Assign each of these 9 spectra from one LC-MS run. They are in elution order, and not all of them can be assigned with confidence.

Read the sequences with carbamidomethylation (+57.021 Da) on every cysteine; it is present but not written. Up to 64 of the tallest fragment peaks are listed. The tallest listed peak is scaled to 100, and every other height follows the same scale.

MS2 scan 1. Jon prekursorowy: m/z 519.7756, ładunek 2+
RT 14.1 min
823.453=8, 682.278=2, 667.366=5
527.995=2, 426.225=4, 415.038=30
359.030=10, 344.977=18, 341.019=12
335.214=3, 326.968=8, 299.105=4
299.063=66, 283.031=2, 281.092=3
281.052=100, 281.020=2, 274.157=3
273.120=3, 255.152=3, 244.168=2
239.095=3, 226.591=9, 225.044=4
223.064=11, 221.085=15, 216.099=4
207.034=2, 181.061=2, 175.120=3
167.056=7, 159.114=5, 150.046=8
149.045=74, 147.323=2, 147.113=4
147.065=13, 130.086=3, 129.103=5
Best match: SQGVQIHNR (0.90)
Intensity explained: 6%
Fragment matches: 175.120 -> y1 | 426.225 -> y3 | 667.366 -> y5 | 823.453 -> y7 | 216.099 -> b2 | 273.120 -> b3

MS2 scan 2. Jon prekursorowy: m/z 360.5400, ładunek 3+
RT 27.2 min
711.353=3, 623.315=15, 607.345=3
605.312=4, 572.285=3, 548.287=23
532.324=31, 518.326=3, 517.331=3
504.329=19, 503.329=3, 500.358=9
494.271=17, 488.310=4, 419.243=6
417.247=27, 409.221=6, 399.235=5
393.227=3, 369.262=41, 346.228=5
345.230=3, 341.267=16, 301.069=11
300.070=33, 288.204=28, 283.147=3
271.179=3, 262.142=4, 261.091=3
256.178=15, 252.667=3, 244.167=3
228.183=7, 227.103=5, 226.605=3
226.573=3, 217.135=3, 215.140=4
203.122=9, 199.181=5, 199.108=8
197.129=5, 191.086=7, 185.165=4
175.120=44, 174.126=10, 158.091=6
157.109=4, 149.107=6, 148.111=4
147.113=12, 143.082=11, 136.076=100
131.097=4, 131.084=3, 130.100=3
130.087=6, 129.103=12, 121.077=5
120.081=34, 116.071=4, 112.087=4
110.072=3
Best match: RVLYMEIR (0.99)
Intensity explained: 59%
Fragment matches: 175.120 -> y1 | 288.204 -> y2 | 417.247 -> y3 | 548.287 -> y4 | 711.353 -> y5 | 256.178 -> b2 | 369.262 -> b3 | 532.324 -> b4 | 157.109 -> y1-H2O | 158.091 -> y1-NH3 | 271.179 -> y2-NH3 | 399.235 -> y3-H2O | 120.081 -> b2-NH3++ | 228.183 -> a2 | 341.267 -> a3 | 504.329 -> a4 | 261.091 -> ME internal | 112.087 -> R-NH3 immonium | 136.076 -> Y immonium

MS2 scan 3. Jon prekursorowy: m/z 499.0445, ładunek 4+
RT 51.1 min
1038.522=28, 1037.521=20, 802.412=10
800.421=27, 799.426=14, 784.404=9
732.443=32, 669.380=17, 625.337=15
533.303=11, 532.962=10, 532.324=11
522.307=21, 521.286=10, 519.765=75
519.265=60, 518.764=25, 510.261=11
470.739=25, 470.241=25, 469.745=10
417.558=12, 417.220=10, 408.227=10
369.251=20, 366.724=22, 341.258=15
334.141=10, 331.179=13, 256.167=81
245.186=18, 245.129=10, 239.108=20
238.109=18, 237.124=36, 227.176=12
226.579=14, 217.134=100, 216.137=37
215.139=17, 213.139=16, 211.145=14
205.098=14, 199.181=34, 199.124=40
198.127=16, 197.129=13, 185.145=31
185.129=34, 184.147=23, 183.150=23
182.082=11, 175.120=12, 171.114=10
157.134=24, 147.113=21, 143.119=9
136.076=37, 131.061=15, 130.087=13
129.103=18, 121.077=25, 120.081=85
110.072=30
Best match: LLAVHEAGHIVLAHLFPR (0.90)
Intensity explained: 15%
Fragment matches: 175.120 -> y1 | 532.324 -> y4 | 669.380 -> y5 | 532.962 -> y14+++ | 227.176 -> b2 | 521.286 -> b10++ | 199.181 -> a2 | 110.072 -> H immonium | 120.081 -> F immonium

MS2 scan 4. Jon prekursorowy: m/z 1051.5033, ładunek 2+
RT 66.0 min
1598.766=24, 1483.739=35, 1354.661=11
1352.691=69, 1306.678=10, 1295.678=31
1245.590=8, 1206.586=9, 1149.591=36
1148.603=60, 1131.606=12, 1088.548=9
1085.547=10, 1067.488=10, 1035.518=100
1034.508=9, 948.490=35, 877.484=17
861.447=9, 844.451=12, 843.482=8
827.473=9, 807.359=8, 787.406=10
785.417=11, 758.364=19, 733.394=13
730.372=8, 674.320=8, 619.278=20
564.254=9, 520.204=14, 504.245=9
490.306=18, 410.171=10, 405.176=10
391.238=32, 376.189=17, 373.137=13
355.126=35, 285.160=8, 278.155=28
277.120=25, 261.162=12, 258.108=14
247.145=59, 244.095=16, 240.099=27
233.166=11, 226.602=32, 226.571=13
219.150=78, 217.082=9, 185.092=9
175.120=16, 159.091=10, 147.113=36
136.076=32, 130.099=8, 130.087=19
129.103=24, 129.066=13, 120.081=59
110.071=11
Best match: VFEQDMGFLSSQNEVLMK (0.99)
Intensity explained: 70%
Fragment matches: 147.113 -> y1 | 278.155 -> y2 | 391.238 -> y3 | 490.306 -> y4 | 733.394 -> y6 | 861.447 -> y7 | 948.490 -> y8 | 1035.518 -> y9 | 1148.603 -> y10 | 1295.678 -> y11 | 1352.691 -> y12 | 1483.739 -> y13 | 1598.766 -> y14 | 247.145 -> b2 | 376.189 -> b3 | 504.245 -> b4 | 619.278 -> b5 | 1067.488 -> b9 | 129.103 -> y1-H2O | 130.087 -> y1-NH3 | 219.150 -> a2 | 233.166 -> FL-CO internal | 240.099 -> EQ-H2O internal | 244.095 -> QD internal | 258.108 -> EQ internal | 261.162 -> FL internal | 277.120 -> FE internal | 355.126 -> EQD-H2O internal | 373.137 -> EQD internal | 405.176 -> FEQ internal | 520.204 -> FEQD internal | 120.081 -> F immonium

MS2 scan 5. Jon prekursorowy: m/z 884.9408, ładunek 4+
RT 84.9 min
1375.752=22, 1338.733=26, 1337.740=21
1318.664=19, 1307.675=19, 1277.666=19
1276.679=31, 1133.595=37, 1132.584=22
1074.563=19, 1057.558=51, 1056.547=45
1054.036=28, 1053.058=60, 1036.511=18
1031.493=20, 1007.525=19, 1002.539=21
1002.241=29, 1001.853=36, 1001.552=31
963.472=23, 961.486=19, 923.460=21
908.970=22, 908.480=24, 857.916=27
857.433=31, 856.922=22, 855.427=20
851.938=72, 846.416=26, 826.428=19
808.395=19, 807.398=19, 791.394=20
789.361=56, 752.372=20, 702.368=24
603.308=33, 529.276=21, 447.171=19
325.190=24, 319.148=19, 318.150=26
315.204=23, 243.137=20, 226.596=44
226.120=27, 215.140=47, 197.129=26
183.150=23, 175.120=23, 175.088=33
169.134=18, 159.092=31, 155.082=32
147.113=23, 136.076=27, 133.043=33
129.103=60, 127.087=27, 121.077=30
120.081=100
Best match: ELVDDLAM(ox)QVAACPQVEYLVTEDVSEEIVKK (0.60)
Fragment matches: 147.113 -> y1 | 1276.679 -> y11 | 1375.752 -> y12 | 826.428 -> y14++ | 1053.058 -> y18++ | 702.368 -> y18+++ | 243.137 -> b2 | 129.103 -> y1-H2O | 215.140 -> a2 | 133.043 -> C(cam) immonium | 136.076 -> Y immonium

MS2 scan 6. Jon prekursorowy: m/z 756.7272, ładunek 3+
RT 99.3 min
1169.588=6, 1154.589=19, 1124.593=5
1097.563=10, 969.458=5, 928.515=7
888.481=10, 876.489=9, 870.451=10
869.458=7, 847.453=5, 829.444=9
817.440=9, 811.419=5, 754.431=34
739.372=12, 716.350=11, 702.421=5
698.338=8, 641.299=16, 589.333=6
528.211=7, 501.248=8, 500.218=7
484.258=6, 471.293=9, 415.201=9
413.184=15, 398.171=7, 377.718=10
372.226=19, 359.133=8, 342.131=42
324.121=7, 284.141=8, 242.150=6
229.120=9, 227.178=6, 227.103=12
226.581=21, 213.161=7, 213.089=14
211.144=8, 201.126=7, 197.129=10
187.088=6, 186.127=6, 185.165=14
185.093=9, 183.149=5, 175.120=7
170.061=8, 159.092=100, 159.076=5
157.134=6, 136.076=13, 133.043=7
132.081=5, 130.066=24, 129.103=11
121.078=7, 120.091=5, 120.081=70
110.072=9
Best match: MTCPLLLVWGDLDPWVGPAK (0.90)
Intensity explained: 35%
Fragment matches: 372.226 -> y4 | 471.293 -> y5 | 754.431 -> y7 | 377.718 -> y7++ | 869.458 -> y8 | 1097.563 -> y10 | 1154.589 -> y11 | 716.350 -> b6 | 829.444 -> b7 | 928.515 -> b8 | 129.103 -> y1-H2O | 201.126 -> y2-NH3 | 698.338 -> b6-H2O | 811.419 -> b7-H2O | 484.258 -> CPLL internal | 133.043 -> C(cam) immonium | 159.092 -> W immonium
Another precursor seems to contribute: VLDSNVNQALDVLADILQNSK, 3+, precursor 757.07. Ions: 213.161 -> b2 | 589.333 -> y5 | 702.421 -> y6 | 817.440 -> y7 | 888.481 -> y8 | 1169.588 -> b11

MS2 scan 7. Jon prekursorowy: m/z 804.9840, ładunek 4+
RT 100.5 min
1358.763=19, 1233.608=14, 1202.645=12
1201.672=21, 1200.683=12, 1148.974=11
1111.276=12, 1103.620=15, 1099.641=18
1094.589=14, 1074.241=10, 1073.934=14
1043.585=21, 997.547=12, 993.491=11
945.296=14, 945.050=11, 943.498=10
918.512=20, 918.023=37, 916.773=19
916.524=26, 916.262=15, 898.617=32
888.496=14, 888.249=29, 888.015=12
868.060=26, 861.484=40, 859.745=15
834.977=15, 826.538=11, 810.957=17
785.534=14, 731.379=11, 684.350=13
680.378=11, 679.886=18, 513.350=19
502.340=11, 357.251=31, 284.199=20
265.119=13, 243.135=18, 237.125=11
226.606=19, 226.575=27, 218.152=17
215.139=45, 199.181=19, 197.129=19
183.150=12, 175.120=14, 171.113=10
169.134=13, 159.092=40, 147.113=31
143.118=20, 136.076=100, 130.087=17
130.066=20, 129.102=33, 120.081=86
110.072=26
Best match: GLLLKFLILGGGSLLTYVSATSTGEVLPIKR (0.90)
Intensity explained: 39%
Fragment matches: 175.120 -> y1 | 513.350 -> y4 | 1099.641 -> y10 | 1200.683 -> y11 | 1358.763 -> y13 | 679.886 -> y13++ | 810.957 -> y15++ | 861.484 -> y16++ | 918.023 -> y17++ | 1103.620 -> y22++ | 171.113 -> b2 | 284.199 -> b3 | 785.534 -> b7 | 898.617 -> b8 | 1094.589 -> y22-H2O++ | 143.118 -> a2 | 502.340 -> LLKF internal | 120.081 -> F immonium | 136.076 -> Y immonium

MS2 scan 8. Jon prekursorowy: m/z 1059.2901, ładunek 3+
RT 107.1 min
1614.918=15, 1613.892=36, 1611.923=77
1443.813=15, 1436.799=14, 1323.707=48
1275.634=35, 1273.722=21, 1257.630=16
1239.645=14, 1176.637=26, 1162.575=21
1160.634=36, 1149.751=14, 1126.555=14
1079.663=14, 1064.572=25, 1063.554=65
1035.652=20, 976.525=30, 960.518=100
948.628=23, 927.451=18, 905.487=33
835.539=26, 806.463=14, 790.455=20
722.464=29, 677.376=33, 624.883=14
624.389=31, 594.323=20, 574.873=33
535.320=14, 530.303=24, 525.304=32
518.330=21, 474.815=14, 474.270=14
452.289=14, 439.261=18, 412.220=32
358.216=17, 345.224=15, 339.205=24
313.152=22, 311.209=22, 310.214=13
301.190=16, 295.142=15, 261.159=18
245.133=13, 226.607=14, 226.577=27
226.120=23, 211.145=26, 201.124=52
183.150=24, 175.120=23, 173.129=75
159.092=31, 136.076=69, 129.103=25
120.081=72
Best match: TVPNKLLGVLLMVSVPAGLLTVPFLENVNK (0.85)
Intensity explained: 41%
Fragment matches: 261.159 -> y2 | 474.270 -> y4 | 960.518 -> y8 | 530.303 -> y9++ | 1160.634 -> y10 | 1273.722 -> y11 | 1443.813 -> y13 | 1611.923 -> y15 | 806.463 -> y15++ | 201.124 -> b2 | 412.220 -> b4 | 1035.652 -> b10 | 518.330 -> b10++ | 574.873 -> b11++ | 129.103 -> y1-H2O | 173.129 -> a2 | 226.120 -> PAG internal | 339.205 -> PAGL internal | 358.216 -> LLM internal | 452.289 -> PAGLL internal | 120.081 -> F immonium

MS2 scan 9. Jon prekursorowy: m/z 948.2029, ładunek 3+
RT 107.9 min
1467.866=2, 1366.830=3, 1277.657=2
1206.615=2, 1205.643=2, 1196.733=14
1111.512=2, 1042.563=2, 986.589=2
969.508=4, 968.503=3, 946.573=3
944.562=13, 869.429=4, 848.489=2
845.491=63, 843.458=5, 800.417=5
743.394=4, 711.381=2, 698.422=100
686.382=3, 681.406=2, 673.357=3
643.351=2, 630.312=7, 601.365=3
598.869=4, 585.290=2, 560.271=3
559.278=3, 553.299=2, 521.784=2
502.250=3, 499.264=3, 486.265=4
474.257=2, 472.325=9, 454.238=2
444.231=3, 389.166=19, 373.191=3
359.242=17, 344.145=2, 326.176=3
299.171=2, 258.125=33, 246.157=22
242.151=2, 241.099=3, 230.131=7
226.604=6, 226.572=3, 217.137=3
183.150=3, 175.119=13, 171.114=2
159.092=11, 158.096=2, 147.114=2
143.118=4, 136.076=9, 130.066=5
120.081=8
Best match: FSPEVLSFAQVAVTGLPLNEVIGTILK (0.90)
Intensity explained: 9%
Fragment matches: 147.114 -> y1 | 986.589 -> y9 | 1196.733 -> y11 | 598.869 -> y11++ | 1366.830 -> y13 | 1467.866 -> y14 | 560.271 -> b5 | 673.357 -> b6 | 120.081 -> F immonium

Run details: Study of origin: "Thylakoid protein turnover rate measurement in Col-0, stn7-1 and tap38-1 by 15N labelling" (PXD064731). Sample source (organism): Arabidopsis thaliana. Conditions of this sample: strain: Col-0; genotype: wild type; treatment: 15N metabolic labelling. Digest: trypsin. How were the spectra acquired? On Orbitrap Exploris 240, using HCD.